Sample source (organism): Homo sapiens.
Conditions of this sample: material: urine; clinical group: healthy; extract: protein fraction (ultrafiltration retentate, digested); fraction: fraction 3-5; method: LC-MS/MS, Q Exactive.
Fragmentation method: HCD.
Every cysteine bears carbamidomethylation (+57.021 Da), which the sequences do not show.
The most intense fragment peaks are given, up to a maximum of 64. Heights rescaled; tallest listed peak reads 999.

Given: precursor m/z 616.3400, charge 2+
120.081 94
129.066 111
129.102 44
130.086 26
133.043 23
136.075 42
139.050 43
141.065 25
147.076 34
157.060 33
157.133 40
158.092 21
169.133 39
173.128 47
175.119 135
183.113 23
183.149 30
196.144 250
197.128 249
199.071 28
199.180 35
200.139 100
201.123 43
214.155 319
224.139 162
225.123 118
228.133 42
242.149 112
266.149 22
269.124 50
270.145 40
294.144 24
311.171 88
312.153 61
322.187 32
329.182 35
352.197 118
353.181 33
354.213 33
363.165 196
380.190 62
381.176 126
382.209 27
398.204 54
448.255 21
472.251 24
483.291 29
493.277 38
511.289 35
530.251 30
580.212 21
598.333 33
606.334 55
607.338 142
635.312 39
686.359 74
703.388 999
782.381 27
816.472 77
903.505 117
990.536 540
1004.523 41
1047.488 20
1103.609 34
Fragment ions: 175.12 -> y1; 322.19 -> y2; 606.33 -> y5; 703.39 -> y6; 352.20 -> y6(2+); 816.47 -> y7; 903.51 -> y8; 990.54 -> y9; 1103.61 -> y10; 242.15 -> b2; 329.18 -> b3; 158.09 -> y1-17; 686.36 -> y6-17; 224.14 -> b2-18; 225.12 -> b2-17; 311.17 -> b3-18; 312.15 -> b3-17; 398.20 -> b4-18; 511.29 -> b5-18; 214.16 -> a2; 607.34 -> prec-18(2+); 173.13 -> internal-LS-28; 183.11 -> internal-LS-18; 200.14 -> internal-NI-28; 201.12 -> internal-LS; 228.13 -> internal-NI; 269.12 -> internal-PGN; 382.21 -> internal-LPGN; 120.08 -> Imm-F
Shortlist:
1) QLSSLPGNIFR [90%]
Chemical formula: C55H90N16O16
Theoretical neutral mass: 1230.6721 Da
Precursor error: -5.4 ppm
Protein match: Reticulon-4 receptor-like 2 (RTN4RL2, Q86UN3)
Position in protein: 142-152
Protein's organism: Homo sapiens
Order not fixed by the main ion series: G7-I9